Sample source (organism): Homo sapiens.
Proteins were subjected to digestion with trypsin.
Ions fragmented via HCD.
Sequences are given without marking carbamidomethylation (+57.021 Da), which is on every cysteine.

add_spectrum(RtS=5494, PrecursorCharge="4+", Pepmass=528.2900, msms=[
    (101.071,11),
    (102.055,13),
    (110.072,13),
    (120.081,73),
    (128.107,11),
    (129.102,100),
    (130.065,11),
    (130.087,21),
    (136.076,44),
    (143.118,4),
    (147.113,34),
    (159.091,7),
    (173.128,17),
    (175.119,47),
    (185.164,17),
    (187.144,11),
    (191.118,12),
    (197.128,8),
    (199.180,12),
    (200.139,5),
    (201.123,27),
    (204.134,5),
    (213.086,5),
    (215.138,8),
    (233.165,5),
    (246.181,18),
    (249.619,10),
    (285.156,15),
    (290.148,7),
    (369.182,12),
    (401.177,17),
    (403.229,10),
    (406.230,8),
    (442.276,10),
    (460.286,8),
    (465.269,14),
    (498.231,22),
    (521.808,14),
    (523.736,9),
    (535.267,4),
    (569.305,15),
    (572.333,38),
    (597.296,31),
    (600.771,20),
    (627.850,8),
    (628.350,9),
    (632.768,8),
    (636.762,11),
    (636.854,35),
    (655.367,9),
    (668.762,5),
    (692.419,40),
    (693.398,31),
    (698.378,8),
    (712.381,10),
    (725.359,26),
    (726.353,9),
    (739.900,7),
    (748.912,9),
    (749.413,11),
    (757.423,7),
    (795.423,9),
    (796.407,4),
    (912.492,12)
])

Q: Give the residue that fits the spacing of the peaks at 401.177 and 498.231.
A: Delta = 97.054; match: proline (P) (residue mass 97.053).

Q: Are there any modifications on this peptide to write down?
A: Yes. Reportable: deamidation on N1.

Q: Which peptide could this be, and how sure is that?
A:
  N[+0.9840]REPVQLETLSIRGNNIR [99%]

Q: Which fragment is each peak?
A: 175.12 y1 | 465.27 y8^2 | 521.81 y9^2 | 572.33 y10^2 | 636.85 y11^2 | 693.40 y12^2 | 757.42 y13^2 | 401.18 b3 | 498.23 b4 | 249.62 b4^2 | 597.30 b5 | 725.36 b6 | 712.38 y6-NH3 | 912.49 y8-NH3 | 627.85 y11-H2O^2 | 748.91 y13-NH3^2 | 290.15 b5-H2O^2 | 569.31 a5 | 101.07 Imm-Q | 102.06 Imm-E | 628.35 y11-H2O^2 13C | 749.41 y13-NH3^2 13C

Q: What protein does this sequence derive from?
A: Small nuclear ribonucleoprotein Sm D1 (SNRPD1, P62314), residues 49 to 66.